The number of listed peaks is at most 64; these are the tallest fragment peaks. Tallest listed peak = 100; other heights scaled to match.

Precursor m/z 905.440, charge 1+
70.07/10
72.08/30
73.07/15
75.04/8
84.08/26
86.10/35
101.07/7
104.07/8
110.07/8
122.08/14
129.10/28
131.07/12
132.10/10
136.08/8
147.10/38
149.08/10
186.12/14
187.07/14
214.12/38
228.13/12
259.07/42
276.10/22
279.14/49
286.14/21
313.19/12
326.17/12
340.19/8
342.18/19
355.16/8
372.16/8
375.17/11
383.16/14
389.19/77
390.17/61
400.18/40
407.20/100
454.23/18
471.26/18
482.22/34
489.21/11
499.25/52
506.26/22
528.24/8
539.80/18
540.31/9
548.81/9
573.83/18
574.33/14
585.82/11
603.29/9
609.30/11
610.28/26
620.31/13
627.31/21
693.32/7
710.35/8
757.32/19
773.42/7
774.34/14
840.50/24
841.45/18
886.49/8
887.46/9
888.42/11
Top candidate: GEVNVQM(ox)L
Match confidence: 0.99
PTMs: oxidation on M7 | Elemental formula: C37H64N10O14S | Explained intensity: 60% | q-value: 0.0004 | Species: Homo sapiens
Fragment annotation:
imm. V: 72.08
imm. L/I: 86.10
imm. Q: 101.07
y1: 132.10
int. VN-CO: 186.12
b2: 187.07
int. VN: 214.12
int. VQ: 228.13
int. QM(ox): 276.10
y2: 279.14
b3: 286.14
int. VNV: 313.19
int. NVQ: 342.18
int. VQM(ox): 375.17
b4-NH3: 383.16
y3-H2O: 389.19
b4: 400.18
y3: 407.20
b5-NH3: 482.22
int. NVQM(ox): 489.21
b5: 499.25
y4: 506.26
y5-NH3: 603.29
b6-H2O: 609.30
b6-NH3: 610.28
y5: 620.31
b6: 627.31
b7-CH4SO: 710.35
b7-NH3: 757.32
b7: 774.34
precursor-NH3: 888.42

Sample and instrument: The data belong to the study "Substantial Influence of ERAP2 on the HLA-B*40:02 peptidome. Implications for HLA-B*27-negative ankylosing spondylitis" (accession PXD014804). Organism: Homo sapiens. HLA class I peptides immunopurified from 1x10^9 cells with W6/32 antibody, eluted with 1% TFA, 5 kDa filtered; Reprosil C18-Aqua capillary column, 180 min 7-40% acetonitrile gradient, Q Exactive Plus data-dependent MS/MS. The sample: strain: HMy2.C1R transfected with HLA-B*40:02; material: B lymphoblastoid cells; extract: HLA class I-bound peptides (W6/32 immunoaffinity, acid elution). Enzyme field: none; sample not digested. Peptide fragmentation: HCD.